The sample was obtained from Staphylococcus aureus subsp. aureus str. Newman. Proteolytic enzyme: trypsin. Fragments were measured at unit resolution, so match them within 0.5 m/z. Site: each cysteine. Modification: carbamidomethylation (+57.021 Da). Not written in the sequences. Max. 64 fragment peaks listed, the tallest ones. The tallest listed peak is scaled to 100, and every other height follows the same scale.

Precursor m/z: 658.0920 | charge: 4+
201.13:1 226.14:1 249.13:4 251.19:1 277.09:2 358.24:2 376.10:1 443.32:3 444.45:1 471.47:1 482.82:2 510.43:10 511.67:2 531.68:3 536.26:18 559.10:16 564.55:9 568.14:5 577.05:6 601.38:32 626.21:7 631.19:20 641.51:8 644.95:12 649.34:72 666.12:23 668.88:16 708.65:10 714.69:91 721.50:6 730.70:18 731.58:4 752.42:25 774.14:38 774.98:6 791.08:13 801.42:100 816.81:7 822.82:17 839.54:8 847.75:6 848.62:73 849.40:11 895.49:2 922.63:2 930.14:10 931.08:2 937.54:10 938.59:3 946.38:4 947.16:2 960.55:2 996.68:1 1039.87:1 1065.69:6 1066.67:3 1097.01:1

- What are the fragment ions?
  m/z 960.55: y9+
m/z 666.12: y12++ +TIR
m/z 730.70: y13++ +E
m/z 774.14: y14++ +S
m/z 895.49: y16++ +DK
m/z 631.19: y17+++ +T
m/z 668.88: y18+++ +L
m/z 714.69: y19+++ +H
m/z 752.42: y20+++ +I
m/z 801.42: y21+++ +F
m/z 626.21: b5+
m/z 510.43: y14-H2O+++
m/z 358.24: b3-H2O+
m/z 1065.69: b9-H2O+
m/z 641.51: b11-H2O++
m/z 559.10: y15+++ or y10++
m/z 937.54: b8-H2O+ or y17-NH3++
m/z 1066.67: b9-H2O+ M+1

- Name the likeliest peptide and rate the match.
  EVFIHLTDKSETIRPELSNASDK (99%)

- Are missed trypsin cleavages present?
  1; cleavage was missed after K9.

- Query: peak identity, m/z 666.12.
  That peak, m/z 666.12, is y12++: the last 12 residues (TIRPELSNASDK), charge 2+.